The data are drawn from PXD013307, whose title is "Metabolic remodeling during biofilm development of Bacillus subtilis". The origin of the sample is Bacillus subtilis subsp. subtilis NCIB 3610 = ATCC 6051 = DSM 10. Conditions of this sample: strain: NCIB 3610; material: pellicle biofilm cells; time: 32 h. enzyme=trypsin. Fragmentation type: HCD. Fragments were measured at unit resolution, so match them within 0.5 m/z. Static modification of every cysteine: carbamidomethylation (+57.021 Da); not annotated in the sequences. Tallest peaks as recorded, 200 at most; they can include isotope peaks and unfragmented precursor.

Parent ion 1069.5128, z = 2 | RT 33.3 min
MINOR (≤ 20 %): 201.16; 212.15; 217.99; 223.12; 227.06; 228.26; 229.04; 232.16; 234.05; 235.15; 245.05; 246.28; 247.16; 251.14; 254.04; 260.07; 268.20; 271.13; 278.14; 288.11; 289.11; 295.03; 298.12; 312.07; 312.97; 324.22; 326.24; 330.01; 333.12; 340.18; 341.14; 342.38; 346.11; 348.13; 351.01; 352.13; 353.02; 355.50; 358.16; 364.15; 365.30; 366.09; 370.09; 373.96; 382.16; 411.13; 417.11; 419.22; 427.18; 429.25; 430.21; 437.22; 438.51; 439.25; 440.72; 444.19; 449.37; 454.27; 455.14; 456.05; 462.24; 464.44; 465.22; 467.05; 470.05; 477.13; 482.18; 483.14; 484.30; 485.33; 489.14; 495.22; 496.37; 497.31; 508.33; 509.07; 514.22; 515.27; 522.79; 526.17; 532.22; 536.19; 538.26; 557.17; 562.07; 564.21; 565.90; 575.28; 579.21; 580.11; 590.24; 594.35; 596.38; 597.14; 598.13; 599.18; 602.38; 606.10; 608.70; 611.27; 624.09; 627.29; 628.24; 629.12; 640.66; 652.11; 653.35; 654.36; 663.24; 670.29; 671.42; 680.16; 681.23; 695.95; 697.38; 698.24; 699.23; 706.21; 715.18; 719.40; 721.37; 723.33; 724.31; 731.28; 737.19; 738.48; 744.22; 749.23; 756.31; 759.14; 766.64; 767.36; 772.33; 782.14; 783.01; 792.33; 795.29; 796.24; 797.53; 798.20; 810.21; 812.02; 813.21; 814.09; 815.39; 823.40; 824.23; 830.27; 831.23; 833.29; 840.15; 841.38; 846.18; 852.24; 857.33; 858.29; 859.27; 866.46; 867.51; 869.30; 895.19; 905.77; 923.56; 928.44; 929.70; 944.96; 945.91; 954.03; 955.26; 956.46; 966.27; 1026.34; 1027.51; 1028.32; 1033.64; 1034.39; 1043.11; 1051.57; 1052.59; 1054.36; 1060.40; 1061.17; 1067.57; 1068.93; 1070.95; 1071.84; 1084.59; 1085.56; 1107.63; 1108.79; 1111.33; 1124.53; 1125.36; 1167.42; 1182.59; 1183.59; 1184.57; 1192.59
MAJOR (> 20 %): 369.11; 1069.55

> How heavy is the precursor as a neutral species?
2137.011 Da; that is (m/z − 1.00728) times 2.

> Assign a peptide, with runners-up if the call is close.
ACHLDTCPVGVATQNPELR, probability 0.99

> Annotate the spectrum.
y2 (288.11); b3 (369.11); b3 M+1 (370.09); b4 (482.18); b4 M+1 (483.14); y4 (514.22); y4 M+1 (515.27); b5-H2O (579.21); b5 (597.14); b5 M+1 (598.13); y5 (628.24); y5 M+1 (629.12); b6-H2O (680.16); b6-H2O M+1 (681.23); b6 (698.24); b6 M+1 (699.23); y6 (756.31); a7 (830.27); b7-H2O (840.15); y7 (857.33); b7 (858.29); b7 M+1 (859.27); y8 (928.44); y17++ (954.03); y9 (1027.51); y9 M+1 (1028.32); b9 (1054.36); y10 (1084.59); y10 M+1 (1085.56); b10 (1111.33); y11 (1183.59); y11 M+1 (1184.57)

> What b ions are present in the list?
b3, b4, b5, b6, b7, b9 and b10.

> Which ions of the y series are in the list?
y2, y4, y5, y6, y7, y8, y9, y10, y11 and y17.

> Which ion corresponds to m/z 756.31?
The peak at m/z 756.31 is y6: the last 6 residues (QNPELR), charge 1+.

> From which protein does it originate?
Glutamate synthase [NADPH] large chain (gltA, P39812), residues 1118 to 1136.